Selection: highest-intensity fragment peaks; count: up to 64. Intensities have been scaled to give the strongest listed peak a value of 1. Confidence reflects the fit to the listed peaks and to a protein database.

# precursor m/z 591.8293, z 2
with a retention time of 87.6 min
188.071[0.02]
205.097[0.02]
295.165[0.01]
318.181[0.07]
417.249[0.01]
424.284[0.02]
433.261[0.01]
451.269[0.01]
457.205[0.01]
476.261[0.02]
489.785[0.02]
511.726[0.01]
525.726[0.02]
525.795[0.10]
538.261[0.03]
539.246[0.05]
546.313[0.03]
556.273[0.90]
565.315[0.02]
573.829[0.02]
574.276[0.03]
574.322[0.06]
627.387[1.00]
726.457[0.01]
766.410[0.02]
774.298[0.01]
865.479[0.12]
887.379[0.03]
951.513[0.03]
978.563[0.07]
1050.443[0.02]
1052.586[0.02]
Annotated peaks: 205.10 -> y1, 318.18 -> y2, 417.25 -> y3, 457.21 -> b4, 538.26 -> b5-H2O, 539.25 -> b5-NH3, 556.27 -> b5, 627.39 -> y5, 726.46 -> y6, 766.41 -> b7, 865.48 -> b8, 978.56 -> b9
Top hit: AEQQVPLVLW
Estimated probability: 99%
Modifications: none
Chemical formula: C56H87N13O15
Monoisotopic mass: 1181.6445 Da
Matched intensity: 82%
Bonds covered: 5 of 9
Protein's organism: Homo sapiens
Order taken from the database: A1-Q4, P6-L7

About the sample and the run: The sample was sourced from Homo sapiens. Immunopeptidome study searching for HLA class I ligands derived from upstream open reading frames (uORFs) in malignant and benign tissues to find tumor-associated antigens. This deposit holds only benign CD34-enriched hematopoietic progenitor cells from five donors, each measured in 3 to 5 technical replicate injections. Experimental condition: material: CD34-enriched hematopoietic progenitor cells from mobilized blood; clinical group: benign (no hematological malignancy); extract: HLA class I peptides (W6/32 immunoaffinity); method: nano-LC-MS/MS, Orbitrap Fusion Lumos, CID, positive. The experiment did not involve protease digestion of the sample. Fragmentation was done with CID.